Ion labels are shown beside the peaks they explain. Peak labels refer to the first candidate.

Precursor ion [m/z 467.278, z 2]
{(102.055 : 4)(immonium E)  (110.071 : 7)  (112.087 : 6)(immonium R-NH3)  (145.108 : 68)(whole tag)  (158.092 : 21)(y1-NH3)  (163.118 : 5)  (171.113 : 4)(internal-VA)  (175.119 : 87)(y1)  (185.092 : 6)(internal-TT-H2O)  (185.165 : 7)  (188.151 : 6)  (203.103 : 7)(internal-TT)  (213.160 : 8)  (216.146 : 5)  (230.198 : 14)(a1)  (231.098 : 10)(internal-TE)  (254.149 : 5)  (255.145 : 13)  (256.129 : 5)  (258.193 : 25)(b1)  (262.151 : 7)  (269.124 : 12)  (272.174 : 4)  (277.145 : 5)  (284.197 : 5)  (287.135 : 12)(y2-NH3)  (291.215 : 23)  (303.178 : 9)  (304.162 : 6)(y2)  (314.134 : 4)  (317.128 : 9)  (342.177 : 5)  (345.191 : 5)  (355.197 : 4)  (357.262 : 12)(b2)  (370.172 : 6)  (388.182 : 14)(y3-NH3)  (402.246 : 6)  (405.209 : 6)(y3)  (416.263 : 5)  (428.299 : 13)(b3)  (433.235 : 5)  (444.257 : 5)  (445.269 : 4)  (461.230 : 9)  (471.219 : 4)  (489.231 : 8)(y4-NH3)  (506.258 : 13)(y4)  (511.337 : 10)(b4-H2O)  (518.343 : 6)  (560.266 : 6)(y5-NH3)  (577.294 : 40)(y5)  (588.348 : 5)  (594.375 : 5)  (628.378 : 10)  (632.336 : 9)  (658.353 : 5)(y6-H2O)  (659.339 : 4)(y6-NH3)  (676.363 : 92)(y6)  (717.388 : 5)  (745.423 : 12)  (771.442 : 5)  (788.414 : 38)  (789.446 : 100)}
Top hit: (itraq4)-IVATTER
Confidence: secure
Not ruled out: nothing close
Intensity explained: 56%
Bond coverage: 6 of 6
Protein's organism: Mus musculus
Observed mass: 932.541 Da
Stretches of unproven order: none

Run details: Sample: Mus musculus. Conditions of this sample: material: sperm; itraq mix: Cmtm4 knockout and wild type. For digestion, trypsin was used. The peptides were measured on Q Exactive.